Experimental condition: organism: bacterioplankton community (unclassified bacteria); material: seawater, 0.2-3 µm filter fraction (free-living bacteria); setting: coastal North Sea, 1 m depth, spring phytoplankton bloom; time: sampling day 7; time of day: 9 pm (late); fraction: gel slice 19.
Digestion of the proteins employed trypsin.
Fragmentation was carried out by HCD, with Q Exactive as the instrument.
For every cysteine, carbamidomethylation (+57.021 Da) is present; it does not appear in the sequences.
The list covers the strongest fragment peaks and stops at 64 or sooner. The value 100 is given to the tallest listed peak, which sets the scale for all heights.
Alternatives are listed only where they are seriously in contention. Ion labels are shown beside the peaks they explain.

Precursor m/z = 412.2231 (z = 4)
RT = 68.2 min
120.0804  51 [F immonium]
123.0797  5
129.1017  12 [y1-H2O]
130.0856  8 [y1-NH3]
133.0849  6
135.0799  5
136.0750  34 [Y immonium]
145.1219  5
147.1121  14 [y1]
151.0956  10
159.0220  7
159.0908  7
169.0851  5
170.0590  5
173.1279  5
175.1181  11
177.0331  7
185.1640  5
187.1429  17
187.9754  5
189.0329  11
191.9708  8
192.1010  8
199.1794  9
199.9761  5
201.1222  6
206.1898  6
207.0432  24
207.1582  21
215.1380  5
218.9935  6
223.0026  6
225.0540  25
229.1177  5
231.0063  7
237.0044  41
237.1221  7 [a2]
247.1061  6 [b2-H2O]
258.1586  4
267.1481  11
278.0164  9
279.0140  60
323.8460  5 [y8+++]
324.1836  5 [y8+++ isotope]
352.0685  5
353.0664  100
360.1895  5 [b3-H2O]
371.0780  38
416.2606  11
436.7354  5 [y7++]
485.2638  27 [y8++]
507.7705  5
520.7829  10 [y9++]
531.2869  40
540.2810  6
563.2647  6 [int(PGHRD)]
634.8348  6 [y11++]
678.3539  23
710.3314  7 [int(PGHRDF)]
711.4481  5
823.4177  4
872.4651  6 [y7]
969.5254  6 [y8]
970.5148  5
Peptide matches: {"YTIIDAPGHRDFIK": "high"}
Mods: none
Molecular formula: C76H116N20O21
Cleavages seen: 5 of 13
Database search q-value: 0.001
Peptide ends: one end was not made by the enzyme
Order not fixed by the main ion series: Y1-I3, I4-D5, G8-I13